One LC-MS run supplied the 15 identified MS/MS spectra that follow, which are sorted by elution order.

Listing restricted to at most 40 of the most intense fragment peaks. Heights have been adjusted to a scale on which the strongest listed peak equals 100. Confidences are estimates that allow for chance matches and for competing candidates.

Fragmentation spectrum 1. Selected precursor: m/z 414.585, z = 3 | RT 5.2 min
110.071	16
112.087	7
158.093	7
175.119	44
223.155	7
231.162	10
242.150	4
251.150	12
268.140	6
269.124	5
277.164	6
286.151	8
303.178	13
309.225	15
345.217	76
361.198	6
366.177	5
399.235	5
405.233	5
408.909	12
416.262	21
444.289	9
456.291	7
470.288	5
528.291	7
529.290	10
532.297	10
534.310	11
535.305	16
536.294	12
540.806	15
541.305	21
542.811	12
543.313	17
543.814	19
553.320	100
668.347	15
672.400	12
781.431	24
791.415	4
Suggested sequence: [TMTpro]-RLDHLQR
Confidence in the match: secure, 99%
PTMs: a TMTpro tag on the N-terminus
Elemental formula: C47[13C]7H93N17[15N]2O14
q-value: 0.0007
Protein: Immunoglobulin-binding protein 1 (Igbp1, Q61249)
Measured neutral mass: 1240.733 Da
Residues the ladder does not order: none
Peaks accounted for:
110.071	16	imm H
112.087	7	imm R-NH3
158.093	7	y1-NH3+
175.119	44	y1+
223.155	7	int. HL-CO
231.162	10	b1++
242.150	4	int. LQ
251.150	12	int. HL
268.140	6	?
269.124	5	?
277.164	6	y4++
286.151	8	y2-NH3+
303.178	13	y2+
309.225	15	?
345.217	76	b3++
361.198	6	?
366.177	5	int. LDH
399.235	5	y3-NH3+
405.233	5	b4-NH3++
408.909	12	precursor-NH3+++
416.262	21	y3+
444.289	9	?
456.291	7	?
470.288	5	b5++
528.291	7	?
529.290	10	?
532.297	10	?
534.310	11	?
535.305	16	?
536.294	12	y4-NH3+
540.806	15	?
541.305	21	?
542.811	12	?
543.313	17	?
543.814	19	?
553.320	100	y4+
668.347	15	y5+
672.400	12	b3-NH3+
781.431	24	y6+
791.415	4	?

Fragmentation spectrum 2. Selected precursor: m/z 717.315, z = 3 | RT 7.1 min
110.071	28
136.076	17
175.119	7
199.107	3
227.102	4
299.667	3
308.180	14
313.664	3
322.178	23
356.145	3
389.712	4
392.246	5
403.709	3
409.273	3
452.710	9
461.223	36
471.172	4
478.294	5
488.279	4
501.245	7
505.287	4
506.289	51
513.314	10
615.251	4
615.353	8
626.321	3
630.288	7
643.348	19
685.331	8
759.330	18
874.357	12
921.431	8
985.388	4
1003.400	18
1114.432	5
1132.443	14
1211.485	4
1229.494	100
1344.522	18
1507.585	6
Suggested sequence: [TMTpro]-SNHYDPEEDEEYYR
Confidence in the match: secure, 99%
PTMs: a TMTpro tag on the N-terminus
Elemental formula: C87[13C]7H129N21[15N]2O35
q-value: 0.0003
Protein: Tight junction protein 1 (Tjp1, P39447)
Measured neutral mass: 2148.923 Da
Residues the ladder does not order: none
Peaks accounted for:
110.071	28	imm H
136.076	17	imm Y
175.119	7	y1+
199.107	3	int. PE-CO
227.102	4	int. PE
299.667	3	?
308.180	14	?
313.664	3	b3-NH3++
322.178	23	b3++
356.145	3	int. PEE
389.712	4	?
392.246	5	b1+
403.709	3	b4++
409.273	3	?
452.710	9	b5-NH3++
461.223	36	b5++
471.172	4	int. DPEE
478.294	5	a2+
488.279	4	b2-H2O+
501.245	7	y3+
505.287	4	?
506.289	51	b2+
513.314	10	?
615.251	4	y9++
615.353	8	a3+
626.321	3	b3-NH3+
630.288	7	y4+
643.348	19	b3+
685.331	8	?
759.330	18	y5+
874.357	12	y6+
921.431	8	b5+
985.388	4	y7-H2O+
1003.400	18	y7+
1114.432	5	y8-H2O+
1132.443	14	y8+
1211.485	4	y9-H2O+
1229.494	100	y9+
1344.522	18	y10+
1507.585	6	y11+

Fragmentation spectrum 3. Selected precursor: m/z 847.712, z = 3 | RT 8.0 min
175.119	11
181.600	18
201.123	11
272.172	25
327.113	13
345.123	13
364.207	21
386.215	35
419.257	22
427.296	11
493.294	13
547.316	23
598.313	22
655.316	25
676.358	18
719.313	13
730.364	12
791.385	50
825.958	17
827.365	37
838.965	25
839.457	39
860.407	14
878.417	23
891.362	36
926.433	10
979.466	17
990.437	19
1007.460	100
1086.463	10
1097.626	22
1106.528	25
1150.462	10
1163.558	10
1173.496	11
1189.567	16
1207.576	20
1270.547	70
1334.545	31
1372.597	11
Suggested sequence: [TMTpro]-NQEDSEVTPSC[Carbamidomethyl]VGDM[Oxidation]ADNPR
Confidence in the match: secure, 99%
PTMs: a TMTpro tag on the N-terminus, carbamidomethylation on C11 and oxidation on M15
Elemental formula: C94[13C]7H162N28[15N]2O42S2
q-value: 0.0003
Protein: Septin-9 (Septin9, Q80UG5)
Measured neutral mass: 2540.114 Da
Residues the ladder does not order: P9-S10, G13-D14, M15-D17
Peaks accounted for:
175.119	11	y1+
181.600	18	?
201.123	11	int. VT
272.172	25	y2+
327.113	13	int. PSC[Carbamidomethyl]-H2O
345.123	13	int. PSC[Carbamidomethyl]
364.207	21	?
386.215	35	y3+
419.257	22	b1+
427.296	11	?
493.294	13	?
547.316	23	b2+
598.313	22	?
655.316	25	y6-CH4SO+
676.358	18	b3+
719.313	13	y6+
730.364	12	?
791.385	50	b4+
825.958	17	?
827.365	37	y8-CH4SO+
838.965	25	?
839.457	39	?
860.407	14	b5-H2O+
878.417	23	b5+
891.362	36	y8+
926.433	10	y9-CH4SO+
979.466	17	a6+
990.437	19	y9+
1007.460	100	b6+
1086.463	10	y10-CH4SO+
1097.626	22	?
1106.528	25	b7+
1150.462	10	y10+
1163.558	10	?
1173.496	11	y11-CH4SO+
1189.567	16	b8-H2O+
1207.576	20	b8+
1270.547	70	y12-CH4SO+
1334.545	31	y12+
1372.597	11	?

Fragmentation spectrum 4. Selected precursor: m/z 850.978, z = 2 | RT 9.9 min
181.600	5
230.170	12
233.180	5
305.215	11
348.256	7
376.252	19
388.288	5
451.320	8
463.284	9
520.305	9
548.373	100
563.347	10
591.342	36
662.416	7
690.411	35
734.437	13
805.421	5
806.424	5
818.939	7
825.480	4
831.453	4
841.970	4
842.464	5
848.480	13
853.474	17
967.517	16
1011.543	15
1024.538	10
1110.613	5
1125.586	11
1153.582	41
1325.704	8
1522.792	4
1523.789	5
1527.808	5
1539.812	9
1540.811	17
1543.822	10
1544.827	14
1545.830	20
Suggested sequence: [TMTpro]-ASGAVYNGEPK[TMTpro]
Confidence in the match: secure, 99%
PTMs: a TMTpro tag on the N-terminus and a TMTpro tag on K11
Elemental formula: C63[13C]14H123N15[15N]4O23
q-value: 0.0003
Protein: Sphingosine-1-phosphate lyase 1 (Sgpl1, Q8R0X7)
Measured neutral mass: 1699.941 Da
Residues the ladder does not order: none
Peaks accounted for:
181.600	5	?
230.170	12	?
233.180	5	?
305.215	11	cleaved tag
348.256	7	a1+
376.252	19	b1+
388.288	5	?
451.320	8	y1+
463.284	9	b2+
520.305	9	b3+
548.373	100	y2+
563.347	10	a4+
591.342	36	b4+
662.416	7	a5+
690.411	35	b5+
734.437	13	y4+
805.421	5	?
806.424	5	?
818.939	7	?
825.480	4	a6+
831.453	4	y5-NH3+
841.970	4	precursor-H2O++
842.464	5	precursor-NH3++
848.480	13	y5+
853.474	17	b6+
967.517	16	b7+
1011.543	15	y6+
1024.538	10	b8+
1110.613	5	y7+
1125.586	11	a9+
1153.582	41	b9+
1325.704	8	y10+
1522.792	4	?
1523.789	5	?
1527.808	5	?
1539.812	9	?
1540.811	17	?
1543.822	10	?
1544.827	14	?
1545.830	20	?

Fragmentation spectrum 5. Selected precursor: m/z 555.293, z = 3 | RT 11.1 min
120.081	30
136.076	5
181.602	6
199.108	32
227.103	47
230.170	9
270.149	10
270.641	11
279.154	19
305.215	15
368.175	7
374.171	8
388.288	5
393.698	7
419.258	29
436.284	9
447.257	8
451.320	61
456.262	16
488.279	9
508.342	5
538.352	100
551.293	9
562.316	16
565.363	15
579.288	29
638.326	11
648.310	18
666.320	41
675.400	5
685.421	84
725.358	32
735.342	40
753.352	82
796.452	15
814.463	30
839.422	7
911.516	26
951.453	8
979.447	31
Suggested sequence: [TMTpro]-NC[Carbamidomethyl]SSPEFSK[TMTpro]
Confidence in the match: secure, 99%
PTMs: a TMTpro tag on the N-terminus, carbamidomethylation on C2 and a TMTpro tag on K9
Elemental formula: C59[13C]14H116N14[15N]4O23S
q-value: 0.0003
Protein: Copine-1 (Cpne1, Q8C166)
Measured neutral mass: 1662.857 Da
Residues the ladder does not order: none
Peaks accounted for:
120.081	30	imm F
136.076	5	?
181.602	6	?
199.108	32	int. PE-CO
227.103	47	int. PE
230.170	9	?
270.149	10	?
270.641	11	?
279.154	19	?
305.215	15	cleaved tag
368.175	7	?
374.171	8	int. PEF
388.288	5	?
393.698	7	?
419.258	29	b1+
436.284	9	?
447.257	8	y5-H2O++
451.320	61	y1+
456.262	16	y5++
488.279	9	?
508.342	5	?
538.352	100	y2+
551.293	9	a2+
562.316	16	?
565.363	15	?
579.288	29	b2+
638.326	11	a3+
648.310	18	b3-H2O+
666.320	41	b3+
675.400	5	?
685.421	84	y3+
725.358	32	a4+
735.342	40	b4-H2O+
753.352	82	b4+
796.452	15	y4-H2O+
814.463	30	y4+
839.422	7	?
911.516	26	y5+
951.453	8	a6+
979.447	31	b6+

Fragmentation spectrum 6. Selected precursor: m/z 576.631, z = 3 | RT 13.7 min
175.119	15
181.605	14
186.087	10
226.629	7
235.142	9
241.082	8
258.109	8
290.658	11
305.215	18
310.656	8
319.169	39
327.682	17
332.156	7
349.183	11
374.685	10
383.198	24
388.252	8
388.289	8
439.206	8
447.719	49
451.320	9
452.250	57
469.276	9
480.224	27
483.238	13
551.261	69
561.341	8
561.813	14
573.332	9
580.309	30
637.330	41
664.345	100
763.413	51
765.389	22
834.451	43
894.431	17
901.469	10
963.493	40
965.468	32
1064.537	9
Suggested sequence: [TMTpro]-M[Oxidation]QGQEAVLAMSSR
Confidence in the match: secure, 99%
PTMs: a TMTpro tag on the N-terminus and oxidation on M1
Elemental formula: C64[13C]7H123N19[15N]2O24S2
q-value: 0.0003
Protein: Splicing factor 3B subunit 3 (Sf3b3, Q921M3)
Measured neutral mass: 1726.871 Da
Residues the ladder does not order: none
Peaks accounted for:
175.119	15	y1+
181.605	14	?
186.087	10	int. QG
226.629	7	?
235.142	9	?
241.082	8	?
258.109	8	int. QE
290.658	11	?
305.215	18	cleaved tag
310.656	8	?
319.169	39	?
327.682	17	?
332.156	7	y3-NH3+
349.183	11	y3+
374.685	10	?
383.198	24	?
388.252	8	?
388.289	8	?
439.206	8	?
447.719	49	?
451.320	9	?
452.250	57	b1+
469.276	9	?
480.224	27	y4+
483.238	13	?
551.261	69	y5+
561.341	8	?
561.813	14	?
573.332	9	b3-CH4SO+
580.309	30	b2+
637.330	41	b3+
664.345	100	y6+
763.413	51	y7+
765.389	22	b4+
834.451	43	y8+
894.431	17	b5+
901.469	10	b6-CH4SO+
963.493	40	y9+
965.468	32	b6+
1064.537	9	b7+

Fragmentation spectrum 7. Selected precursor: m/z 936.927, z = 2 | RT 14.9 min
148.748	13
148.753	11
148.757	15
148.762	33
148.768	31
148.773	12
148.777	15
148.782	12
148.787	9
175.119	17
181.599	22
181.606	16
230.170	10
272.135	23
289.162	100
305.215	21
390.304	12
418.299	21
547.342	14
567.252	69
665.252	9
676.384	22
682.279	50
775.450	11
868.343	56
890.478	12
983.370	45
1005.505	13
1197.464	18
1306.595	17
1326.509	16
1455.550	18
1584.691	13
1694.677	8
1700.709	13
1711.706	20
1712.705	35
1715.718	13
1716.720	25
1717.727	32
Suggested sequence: [TMTpro]-LEEVDDADDYDNR
Confidence in the match: secure, 99%
PTMs: a TMTpro tag on the N-terminus
Elemental formula: C71[13C]7H118N18[15N]2O33
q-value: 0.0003
Protein: Calpain-1 catalytic subunit (Capn1, O35350)
Measured neutral mass: 1871.839 Da
Residues the ladder does not order: A7-D8, Y10-D11
Peaks accounted for:
148.748	13	?
148.753	11	?
148.757	15	?
148.762	33	?
148.768	31	?
148.773	12	?
148.777	15	?
148.782	12	?
148.787	9	?
175.119	17	y1+
181.599	22	?
181.606	16	?
230.170	10	?
272.135	23	y2-NH3+
289.162	100	y2+
305.215	21	cleaved tag
390.304	12	a1+
418.299	21	b1+
547.342	14	b2+
567.252	69	y4+
665.252	9	y5-NH3+
676.384	22	b3+
682.279	50	y5+
775.450	11	b4+
868.343	56	y7+
890.478	12	b5+
983.370	45	y8+
1005.505	13	b6+
1197.464	18	y10+
1306.595	17	b9+
1326.509	16	y11+
1455.550	18	y12+
1584.691	13	b11+
1694.677	8	?
1700.709	13	?
1711.706	20	?
1712.705	35	?
1715.718	13	?
1716.720	25	?
1717.727	32	?

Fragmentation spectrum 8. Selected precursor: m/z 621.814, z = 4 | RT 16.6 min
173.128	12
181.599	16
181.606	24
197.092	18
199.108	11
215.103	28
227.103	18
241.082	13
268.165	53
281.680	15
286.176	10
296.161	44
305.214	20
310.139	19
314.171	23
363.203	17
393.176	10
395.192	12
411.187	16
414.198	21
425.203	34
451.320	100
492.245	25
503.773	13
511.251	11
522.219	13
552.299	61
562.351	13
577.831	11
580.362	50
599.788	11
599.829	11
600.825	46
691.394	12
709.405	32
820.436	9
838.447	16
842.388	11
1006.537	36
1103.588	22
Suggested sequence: [Acetyl]-ATVEPETTPTTNPPPAEEEK[TMTpro]
Confidence in the match: probable, 90%
PTMs: acetylation on the N-terminus and a TMTpro tag on K20
Elemental formula: C101[13C]7H171N23[15N]2O41
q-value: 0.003
Protein: Eukaryotic translation initiation factor 4E (Eif4e, P63073)
Measured neutral mass: 2483.227 Da
Residues the ladder does not order: A1-T2, E4-N12, P15-A16
Peaks accounted for:
173.128	12	?
181.599	16	?
181.606	24	?
197.092	18	b2-H2O+
199.108	11	int. TP
215.103	28	b2+
227.103	18	int. EP
241.082	13	?
268.165	53	?
281.680	15	y2-H2O++
286.176	10	a3+
296.161	44	b3-H2O+
305.214	20	cleaved tag
310.139	19	?
314.171	23	b3+
363.203	17	int. PPPA
393.176	10	?
395.192	12	int. PPAE
411.187	16	?
414.198	21	int. PTTN
425.203	34	b4-H2O+
451.320	100	y1+
492.245	25	int. PPPAE
503.773	13	y6++
511.251	11	int. PTTNP
522.219	13	?
552.299	61	y7++
562.351	13	y2-H2O+
577.831	11	?
580.362	50	y2+
599.788	11	?
599.829	11	?
600.825	46	y8++
691.394	12	y3-H2O+
709.405	32	y3+
820.436	9	y4-H2O+
838.447	16	y4+
842.388	11	?
1006.537	36	y6+
1103.588	22	y7+

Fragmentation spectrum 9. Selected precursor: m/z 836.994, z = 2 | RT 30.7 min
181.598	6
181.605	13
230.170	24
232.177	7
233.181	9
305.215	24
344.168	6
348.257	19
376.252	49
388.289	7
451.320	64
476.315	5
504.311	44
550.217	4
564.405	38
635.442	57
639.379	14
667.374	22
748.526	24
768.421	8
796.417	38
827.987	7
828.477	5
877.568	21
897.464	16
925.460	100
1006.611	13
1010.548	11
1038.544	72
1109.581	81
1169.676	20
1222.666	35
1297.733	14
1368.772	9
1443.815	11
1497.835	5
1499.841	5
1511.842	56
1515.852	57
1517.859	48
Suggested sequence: [TMTpro]-AQYEEIALK[TMTpro]
Confidence in the match: secure, 99%
PTMs: a TMTpro tag on the N-terminus and a TMTpro tag on K9
Elemental formula: C64[13C]14H127N13[15N]4O22
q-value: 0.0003
Protein: Keratin, type II cytoskeletal 71 (Krt71, Q9R0H5)
Measured neutral mass: 1671.973 Da
Residues the ladder does not order: none
Peaks accounted for:
181.598	6	?
181.605	13	?
230.170	24	?
232.177	7	?
233.181	9	?
305.215	24	cleaved tag
344.168	6	?
348.257	19	a1+
376.252	49	b1+
388.289	7	?
451.320	64	y1+
476.315	5	a2+
504.311	44	b2+
550.217	4	int. QYEE
564.405	38	y2+
635.442	57	y3+
639.379	14	a3+
667.374	22	b3+
748.526	24	y4+
768.421	8	a4+
796.417	38	b4+
827.987	7	precursor-H2O++
828.477	5	precursor-NH3++
877.568	21	y5+
897.464	16	a5+
925.460	100	b5+
1006.611	13	y6+
1010.548	11	a6+
1038.544	72	b6+
1109.581	81	b7+
1169.676	20	y7+
1222.666	35	b8+
1297.733	14	y8+
1368.772	9	?
1443.815	11	?
1497.835	5	?
1499.841	5	?
1511.842	56	?
1515.852	57	?
1517.859	48	?

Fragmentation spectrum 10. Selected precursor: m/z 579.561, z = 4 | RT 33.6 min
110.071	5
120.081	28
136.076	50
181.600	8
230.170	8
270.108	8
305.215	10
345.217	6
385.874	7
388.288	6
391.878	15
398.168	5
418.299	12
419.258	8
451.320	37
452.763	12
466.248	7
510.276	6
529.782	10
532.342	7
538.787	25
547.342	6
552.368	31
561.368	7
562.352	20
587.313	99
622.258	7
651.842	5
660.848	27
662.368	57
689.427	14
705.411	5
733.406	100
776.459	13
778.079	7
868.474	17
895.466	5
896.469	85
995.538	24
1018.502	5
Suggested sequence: [TMTpro]-LEDAYVFPGDGASHTK[TMTpro]
Confidence in the match: secure, 99%
PTMs: a TMTpro tag on the N-terminus and a TMTpro tag on K16
Elemental formula: C92[13C]14H161N21[15N]4O32
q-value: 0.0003
Protein: DNA-directed RNA polymerase III subunit RPC8 (Polr3h, Q9D2C6)
Measured neutral mass: 2314.215 Da
Residues the ladder does not order: G11-A12
Peaks accounted for:
110.071	5	imm H
120.081	28	imm F
136.076	50	imm Y
181.600	8	?
230.170	8	?
270.108	8	int. PGD
305.215	10	cleaved tag
345.217	6	y3++
385.874	7	?
388.288	6	?
391.878	15	y9+++
398.168	5	int. PGDGA
418.299	12	b1+
419.258	8	?
451.320	37	y1+
452.763	12	y6++
466.248	7	?
510.276	6	y7++
529.782	10	y8-H2O++
532.342	7	?
538.787	25	y8++
547.342	6	b2+
552.368	31	y2+
561.368	7	?
562.352	20	?
587.313	99	y9++
622.258	7	?
651.842	5	y10-H2O++
660.848	27	y10++
662.368	57	b3+
689.427	14	y3+
705.411	5	a4+
733.406	100	b4+
776.459	13	y4+
778.079	7	?
868.474	17	a5+
895.466	5	?
896.469	85	b5+
995.538	24	b6+
1018.502	5	?

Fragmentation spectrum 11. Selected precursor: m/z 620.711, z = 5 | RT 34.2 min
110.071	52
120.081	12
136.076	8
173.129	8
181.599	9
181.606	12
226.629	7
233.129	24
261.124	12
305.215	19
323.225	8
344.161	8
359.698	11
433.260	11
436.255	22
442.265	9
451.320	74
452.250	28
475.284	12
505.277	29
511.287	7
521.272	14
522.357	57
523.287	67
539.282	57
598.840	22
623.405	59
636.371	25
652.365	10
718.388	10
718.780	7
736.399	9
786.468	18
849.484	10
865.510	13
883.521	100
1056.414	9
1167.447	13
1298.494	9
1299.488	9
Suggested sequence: [TMTpro]-MSLQTDEDEHSIEM[Oxidation]HLPYTAK[TMTpro]
Confidence in the match: probable, 85%
Could also be: [TMTpro]-M[Oxidation]SLQTDEDEHSIEMHLPYTAK[TMTpro] [outside chance, 5%]
PTMs: a TMTpro tag on the N-terminus, oxidation on M14 and a TMTpro tag on K21
Elemental formula: C121[13C]14H213N29[15N]4O45S2
Protein: Protein MEMO1 (Memo1, Q91VH6)
Measured neutral mass: 3098.519 Da
Residues the ladder does not order: Q4-L16
Peaks accounted for (first sequence):
110.071	52	imm H
120.081	12	?
136.076	8	imm Y
173.129	8	?
181.599	9	?
181.606	12	?
226.629	7	?
233.129	24	int. PY-CO
261.124	12	int. PY
305.215	19	cleaved tag
323.225	8	?
344.161	8	?
359.698	11	?
433.260	11	y5-H2O++
436.255	22	b1+
442.265	9	y5++
451.320	74	y1+
452.250	28	?
475.284	12	?
505.277	29	b2-H2O+
511.287	7	?
521.272	14	?
522.357	57	y2+
523.287	67	b2+
539.282	57	?
598.840	22	?
623.405	59	y3+
636.371	25	b3+
652.365	10	?
718.388	10	?
718.780	7	?
736.399	9	?
786.468	18	y4+
849.484	10	?
865.510	13	y5-H2O+
883.521	100	y5+
1056.414	9	?
1167.447	13	?
1298.494	9	?
1299.488	9	?

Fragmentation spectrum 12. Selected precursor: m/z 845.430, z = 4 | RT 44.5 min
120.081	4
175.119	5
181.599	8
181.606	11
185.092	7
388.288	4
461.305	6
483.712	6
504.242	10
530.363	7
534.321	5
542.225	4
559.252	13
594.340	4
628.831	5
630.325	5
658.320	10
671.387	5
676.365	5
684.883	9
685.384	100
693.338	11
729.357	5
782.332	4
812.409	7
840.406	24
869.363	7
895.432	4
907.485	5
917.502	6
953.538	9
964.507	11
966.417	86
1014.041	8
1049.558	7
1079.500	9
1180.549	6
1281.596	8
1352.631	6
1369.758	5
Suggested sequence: [TMTpro]-DESGFPK[TMTpro]PPSYNVATTLPSYDEAER
Confidence in the match: secure, 99%
PTMs: a TMTpro tag on the N-terminus and a TMTpro tag on K7
Elemental formula: C138[13C]14H230N32[15N]4O50
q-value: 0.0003
Protein: NEDD4 family-interacting protein 1 (Ndfip1, Q8R0W6)
Measured neutral mass: 3377.691 Da
Residues the ladder does not order: D1-G4, P6-K7, P8-Y11, Y20-D21, E22-E24
Peaks accounted for:
120.081	4	imm F
175.119	5	y1+
181.599	8	?
181.606	11	?
185.092	7	int. PS
388.288	4	?
461.305	6	?
483.712	6	y8++
504.242	10	y4+
530.363	7	int. PK[TMTpro]
534.321	5	?
542.225	4	?
559.252	13	int. PPSYN
594.340	4	?
628.831	5	?
630.325	5	?
658.320	10	int. PPSYNV
671.387	5	?
676.365	5	?
684.883	9	?
685.384	100	b7++
693.338	11	b4+
729.357	5	?
782.332	4	y6+
812.409	7	a5+
840.406	24	b5+
869.363	7	y7+
895.432	4	?
907.485	5	b11++
917.502	6	?
953.538	9	?
964.507	11	b12++
966.417	86	y8+
1014.041	8	b13++
1049.558	7	b14++
1079.500	9	y9+
1180.549	6	y10+
1281.596	8	y11+
1352.631	6	y12+
1369.758	5	b7+

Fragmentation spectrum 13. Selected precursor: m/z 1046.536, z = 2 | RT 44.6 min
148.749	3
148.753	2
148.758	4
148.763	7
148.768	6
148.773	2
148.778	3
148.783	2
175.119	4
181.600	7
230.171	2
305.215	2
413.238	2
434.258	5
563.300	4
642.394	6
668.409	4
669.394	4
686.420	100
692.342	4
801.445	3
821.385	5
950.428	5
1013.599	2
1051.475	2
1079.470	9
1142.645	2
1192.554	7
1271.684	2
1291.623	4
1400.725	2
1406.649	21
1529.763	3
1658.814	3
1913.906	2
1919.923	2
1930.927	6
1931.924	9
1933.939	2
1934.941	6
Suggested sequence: [TMTpro]-EEEEEELVDPLTTVR
Confidence in the match: secure, 99%
PTMs: a TMTpro tag on the N-terminus
Elemental formula: C83[13C]7H147N19[15N]2O35
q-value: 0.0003
Protein: Cytochrome b-c1 complex subunit 6, mitochondrial (Uqcrh, P99028)
Measured neutral mass: 2091.057 Da
Residues the ladder does not order: P10-V14
Peaks accounted for:
148.749	3	?
148.753	2	?
148.758	4	?
148.763	7	?
148.768	6	?
148.773	2	?
148.778	3	?
148.783	2	?
175.119	4	y1+
181.600	7	?
230.171	2	?
305.215	2	cleaved tag
413.238	2	int. PLTT
434.258	5	b1+
563.300	4	b2+
642.394	6	?
668.409	4	y6-H2O+
669.394	4	y6-NH3+
686.420	100	y6+
692.342	4	b3+
801.445	3	y7+
821.385	5	b4+
950.428	5	b5+
1013.599	2	y9+
1051.475	2	a6+
1079.470	9	b6+
1142.645	2	y10+
1192.554	7	b7+
1271.684	2	y11+
1291.623	4	b8+
1400.725	2	y12+
1406.649	21	b9+
1529.763	3	y13+
1658.814	3	y14+
1913.906	2	?
1919.923	2	?
1930.927	6	?
1931.924	9	?
1933.939	2	?
1934.941	6	?

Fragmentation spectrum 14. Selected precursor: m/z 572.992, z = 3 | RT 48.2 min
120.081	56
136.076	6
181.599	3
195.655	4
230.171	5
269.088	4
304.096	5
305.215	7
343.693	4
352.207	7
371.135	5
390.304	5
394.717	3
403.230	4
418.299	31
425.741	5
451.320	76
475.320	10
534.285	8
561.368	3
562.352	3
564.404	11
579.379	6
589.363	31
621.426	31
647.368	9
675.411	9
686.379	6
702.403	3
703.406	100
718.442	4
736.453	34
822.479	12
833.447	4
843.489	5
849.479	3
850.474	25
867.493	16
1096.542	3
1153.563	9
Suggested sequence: [TMTpro]-IGNNFMDGLK[TMTpro]
Confidence in the match: secure, 99%
PTMs: a TMTpro tag on the N-terminus and a TMTpro tag on K10
Elemental formula: C64[13C]14H127N15[15N]4O21S
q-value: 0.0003
Protein: Calponin-1 (Cnn1, Q08091)
Measured neutral mass: 1715.954 Da
Residues the ladder does not order: none
Peaks accounted for:
120.081	56	imm F
136.076	6	?
181.599	3	?
195.655	4	?
230.171	5	?
269.088	4	?
304.096	5	int. MDG
305.215	7	cleaved tag
343.693	4	?
352.207	7	?
371.135	5	?
390.304	5	a1+
394.717	3	?
403.230	4	?
418.299	31	b1+
425.741	5	y5-NH3++
451.320	76	y1+
475.320	10	b2+
534.285	8	?
561.368	3	a3+
562.352	3	?
564.404	11	y2+
579.379	6	?
589.363	31	b3+
621.426	31	y3+
647.368	9	?
675.411	9	a4+
686.379	6	b4-NH3+
702.403	3	?
703.406	100	b4+
718.442	4	y4-H2O+
736.453	34	y4+
822.479	12	a5+
833.447	4	b5-NH3+
843.489	5	?
849.479	3	y5-H2O+
850.474	25	b5+
867.493	16	y5+
1096.542	3	b7+
1153.563	9	b8+

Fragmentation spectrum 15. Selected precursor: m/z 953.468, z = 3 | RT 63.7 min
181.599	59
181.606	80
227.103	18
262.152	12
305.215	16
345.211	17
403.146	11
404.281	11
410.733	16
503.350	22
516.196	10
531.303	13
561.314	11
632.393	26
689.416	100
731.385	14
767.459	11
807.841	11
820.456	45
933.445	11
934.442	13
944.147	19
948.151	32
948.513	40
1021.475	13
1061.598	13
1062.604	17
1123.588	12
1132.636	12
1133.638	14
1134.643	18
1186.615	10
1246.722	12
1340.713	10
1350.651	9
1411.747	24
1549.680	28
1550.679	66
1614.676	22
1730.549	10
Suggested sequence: [TMTpro]-VVEGMQLALPEESSSSDSM[Oxidation]WLSR
Confidence in the match: probable, 90%
PTMs: a TMTpro tag on the N-terminus and oxidation on M19
Elemental formula: C115[13C]7H197N29[15N]2O43S2
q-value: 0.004
Protein: Cohesin subunit SA-2 (Stag2, O35638)
Measured neutral mass: 2857.382 Da
Residues the ladder does not order: L9-M19, W20-L21, S22-R23
Peaks accounted for:
181.599	59	?
181.606	80	?
227.103	18	?
262.152	12	y2+
305.215	16	cleaved tag
345.211	17	?
403.146	11	?
404.281	11	b1+
410.733	16	?
503.350	22	b2+
516.196	10	?
531.303	13	?
561.314	11	y4+
632.393	26	b3+
689.416	100	b4+
731.385	14	y6-CH4SO+
767.459	11	?
807.841	11	?
820.456	45	b5+
933.445	11	y8-CH4SO+
934.442	13	y8-CH4SO+ 13C
944.147	19	?
948.151	32	?
948.513	40	b6+
1021.475	13	?
1061.598	13	b7+
1062.604	17	b7+ 13C
1123.588	12	?
1132.636	12	b8+
1133.638	14	b8+ 13C
1134.643	18	b8+ 13C2
1186.615	10	?
1246.722	12	?
1340.713	10	?
1350.651	9	?
1411.747	24	?
1549.680	28	y14-CH4SO+
1550.679	66	?
1614.676	22	?
1730.549	10	?

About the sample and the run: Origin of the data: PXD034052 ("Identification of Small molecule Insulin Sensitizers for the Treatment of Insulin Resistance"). Sample organism: Mus musculus. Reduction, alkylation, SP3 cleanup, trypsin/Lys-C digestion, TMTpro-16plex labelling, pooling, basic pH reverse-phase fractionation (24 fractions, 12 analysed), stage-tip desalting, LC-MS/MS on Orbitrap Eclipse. Sample conditions: multiplex: pooled TMTpro-16plex channels of mixed experimental conditions. Proteins were proteolysed with trypsin. Fragmentation: HCD; instrument: Orbitrap Eclipse.